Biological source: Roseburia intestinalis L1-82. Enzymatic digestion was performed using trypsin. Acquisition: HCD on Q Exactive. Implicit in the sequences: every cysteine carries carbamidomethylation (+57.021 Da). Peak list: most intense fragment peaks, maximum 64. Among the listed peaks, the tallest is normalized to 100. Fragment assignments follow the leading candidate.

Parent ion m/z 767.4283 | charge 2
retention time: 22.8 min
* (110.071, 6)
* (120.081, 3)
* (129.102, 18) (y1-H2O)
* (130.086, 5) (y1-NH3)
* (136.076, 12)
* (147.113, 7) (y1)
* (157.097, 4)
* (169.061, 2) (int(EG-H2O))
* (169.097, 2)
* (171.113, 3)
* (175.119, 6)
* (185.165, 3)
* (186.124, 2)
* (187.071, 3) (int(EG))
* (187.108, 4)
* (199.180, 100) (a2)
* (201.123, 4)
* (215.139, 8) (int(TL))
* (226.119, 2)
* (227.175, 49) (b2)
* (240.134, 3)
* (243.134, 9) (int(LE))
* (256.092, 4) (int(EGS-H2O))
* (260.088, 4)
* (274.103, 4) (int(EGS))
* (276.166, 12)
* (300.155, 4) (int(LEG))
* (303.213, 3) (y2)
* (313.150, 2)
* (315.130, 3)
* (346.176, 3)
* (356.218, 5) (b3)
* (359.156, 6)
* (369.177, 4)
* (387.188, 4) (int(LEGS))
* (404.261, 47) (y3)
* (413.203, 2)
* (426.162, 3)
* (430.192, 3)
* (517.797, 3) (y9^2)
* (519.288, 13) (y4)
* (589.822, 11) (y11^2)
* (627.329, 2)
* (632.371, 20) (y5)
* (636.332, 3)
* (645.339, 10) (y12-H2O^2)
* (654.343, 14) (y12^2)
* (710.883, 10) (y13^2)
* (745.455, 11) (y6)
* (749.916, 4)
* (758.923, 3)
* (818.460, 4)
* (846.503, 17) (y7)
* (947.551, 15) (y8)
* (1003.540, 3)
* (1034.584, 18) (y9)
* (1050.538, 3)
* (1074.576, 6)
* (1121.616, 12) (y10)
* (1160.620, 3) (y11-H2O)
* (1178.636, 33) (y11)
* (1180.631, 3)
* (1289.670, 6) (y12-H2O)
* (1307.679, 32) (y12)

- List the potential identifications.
  LLEGSSTTLLDTRK
Probability: 99%
Probably mixed in: VGSDVANASVEASVVK, charge 2, m/z 766.40; its peaks: b2 = 157.097; b4 = 359.156; y8 = 818.460; y10 = 1003.540; y11 = 1074.576